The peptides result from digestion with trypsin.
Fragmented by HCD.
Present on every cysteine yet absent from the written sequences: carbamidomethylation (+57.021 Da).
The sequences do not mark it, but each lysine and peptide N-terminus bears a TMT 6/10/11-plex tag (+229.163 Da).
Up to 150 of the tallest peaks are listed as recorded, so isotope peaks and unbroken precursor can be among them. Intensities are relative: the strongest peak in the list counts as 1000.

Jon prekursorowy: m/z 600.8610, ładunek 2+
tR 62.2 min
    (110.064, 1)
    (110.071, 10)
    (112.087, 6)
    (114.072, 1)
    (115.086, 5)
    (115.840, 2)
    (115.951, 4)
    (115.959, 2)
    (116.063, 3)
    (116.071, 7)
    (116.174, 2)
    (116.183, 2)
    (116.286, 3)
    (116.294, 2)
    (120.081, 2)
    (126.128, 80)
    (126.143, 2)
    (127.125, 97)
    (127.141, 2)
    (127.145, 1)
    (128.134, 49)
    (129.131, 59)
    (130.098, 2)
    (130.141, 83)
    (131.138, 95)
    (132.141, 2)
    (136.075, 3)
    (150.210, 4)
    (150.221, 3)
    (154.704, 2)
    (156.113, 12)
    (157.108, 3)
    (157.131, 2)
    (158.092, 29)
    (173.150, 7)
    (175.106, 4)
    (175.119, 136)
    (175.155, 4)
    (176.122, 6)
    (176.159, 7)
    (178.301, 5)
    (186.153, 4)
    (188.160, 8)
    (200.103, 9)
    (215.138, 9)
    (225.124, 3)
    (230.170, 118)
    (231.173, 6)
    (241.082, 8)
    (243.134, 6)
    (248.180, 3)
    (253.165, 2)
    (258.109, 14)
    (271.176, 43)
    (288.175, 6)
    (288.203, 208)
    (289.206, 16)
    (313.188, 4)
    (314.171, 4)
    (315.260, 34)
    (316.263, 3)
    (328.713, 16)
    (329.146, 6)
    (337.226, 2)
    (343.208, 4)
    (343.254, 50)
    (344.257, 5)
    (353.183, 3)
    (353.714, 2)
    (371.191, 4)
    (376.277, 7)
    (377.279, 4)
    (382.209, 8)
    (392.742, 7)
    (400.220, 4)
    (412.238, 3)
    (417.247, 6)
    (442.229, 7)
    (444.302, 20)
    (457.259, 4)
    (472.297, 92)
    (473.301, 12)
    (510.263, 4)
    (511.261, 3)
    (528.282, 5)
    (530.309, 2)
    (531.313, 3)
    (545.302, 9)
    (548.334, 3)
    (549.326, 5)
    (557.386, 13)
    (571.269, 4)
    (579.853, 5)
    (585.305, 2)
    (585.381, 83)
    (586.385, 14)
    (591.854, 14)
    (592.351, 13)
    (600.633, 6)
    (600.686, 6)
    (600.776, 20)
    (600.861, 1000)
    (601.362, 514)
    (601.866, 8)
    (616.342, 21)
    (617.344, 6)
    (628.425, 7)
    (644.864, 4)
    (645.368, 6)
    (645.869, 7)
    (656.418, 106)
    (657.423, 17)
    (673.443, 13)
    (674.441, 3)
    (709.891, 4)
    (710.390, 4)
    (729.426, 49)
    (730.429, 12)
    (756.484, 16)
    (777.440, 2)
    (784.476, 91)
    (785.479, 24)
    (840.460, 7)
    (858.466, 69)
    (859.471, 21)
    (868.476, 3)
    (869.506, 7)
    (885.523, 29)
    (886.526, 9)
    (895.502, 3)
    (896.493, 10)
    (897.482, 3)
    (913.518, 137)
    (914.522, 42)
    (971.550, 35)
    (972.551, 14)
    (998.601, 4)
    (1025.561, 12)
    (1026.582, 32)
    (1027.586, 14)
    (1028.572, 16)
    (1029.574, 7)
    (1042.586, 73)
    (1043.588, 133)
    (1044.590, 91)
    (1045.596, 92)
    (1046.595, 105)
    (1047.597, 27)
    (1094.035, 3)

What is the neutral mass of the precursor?
It is 1199.707 Da, since (m/z − 1.00728) × 2 gives that value.

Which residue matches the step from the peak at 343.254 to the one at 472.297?
The observed gap, 129.043, agrees with the residue mass of glutamate (E), 129.043.

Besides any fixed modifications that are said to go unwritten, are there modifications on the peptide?
Negative.

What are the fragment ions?
immonium R-NH3 at 112.09, tag reporter at 126.13, tag reporter at 127.13, tag reporter at 128.13, tag reporter at 129.13, tag reporter at 130.14, tag reporter at 131.14, tag reporter isotope at 132.14, y1-H2O at 157.11, y1-NH3 at 158.09, y1 at 175.12, y1 isotope at 176.12, internal-AQ at 200.10, internal-EL-CO at 215.14, internal-EL-H2O at 225.12, intact tag at 230.17, intact tag isotope at 231.17, internal-EL at 243.13, internal-QE at 258.11, y2-NH3 at 271.18, y2 at 288.20, y2 isotope at 289.21, internal-LAQ at 313.19, internal-ELA at 314.17, a1 at 315.26, a1 isotope at 316.26, internal-AQE at 329.15, b1 at 343.25, b1 isotope at 344.26, internal-QEL-H2O at 353.18, internal-QEL at 371.19, y3-NH3 at 400.22, y3 at 417.25, internal-ELAQ at 442.23, a2 at 444.30, b2 at 472.30, b2 isotope at 473.30, y4-NH3 at 528.28, y4 at 545.30, a3 at 557.39, b3 at 585.38, b3 isotope at 586.39, precursor-H2O 2+ at 591.85, precursor-H2O 2+ isotope at 592.35, precursor 2+ at 600.86, precursor 2+ isotope at 601.36, precursor 2+ 2nd isotope at 601.87, y5 at 616.34, y5 isotope at 617.34, a4 at 628.43, b4 at 656.42, b4 isotope at 657.42, y6 at 729.43, y6 isotope at 730.43, a5 at 756.48, b5 at 784.48, b5 isotope at 785.48, y7-H2O at 840.46, y7 at 858.47, y7 isotope at 859.47, a6 at 885.52, a6 isotope at 886.53, b6-H2O at 895.50, b6-NH3 at 896.49, b6 at 913.52, b6 isotope at 914.52

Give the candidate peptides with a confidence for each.
LELAQELR, 0.99

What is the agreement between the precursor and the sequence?
theoretical_mz=600.8611; error=-0.2 ppm.